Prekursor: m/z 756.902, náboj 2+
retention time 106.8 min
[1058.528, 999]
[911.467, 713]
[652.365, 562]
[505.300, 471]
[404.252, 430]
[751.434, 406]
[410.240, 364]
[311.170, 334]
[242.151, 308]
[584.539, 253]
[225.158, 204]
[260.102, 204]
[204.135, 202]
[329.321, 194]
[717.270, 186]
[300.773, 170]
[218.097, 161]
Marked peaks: 204.135 [y2 +GK]; 404.252 [y3 +K[+72.0211]]; 505.300 [y4 +T]; 652.365 [y5 +F]; 751.434 [y6 +V]; 911.467 [y7 +C[+57.0215]]; 1058.528 [y8 +F]; 242.151 [b3 +GLA]
First choice: GLANVFC[+57.0215]VFTK[+72.0211]GK [favoured]

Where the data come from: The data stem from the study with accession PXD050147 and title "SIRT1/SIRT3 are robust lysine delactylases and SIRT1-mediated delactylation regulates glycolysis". The material is from Homo sapiens. Recorded for this sample: strain: HepG2; material: cells; health: hepatoblastoma; genotype: SIRT1 knockout; extract: lysine lactylation peptide enrichment (pan anti-Kla). The digest was prepared with trypsin. Fragmentation was carried out by HCD, with Q Exactive HF as the instrument.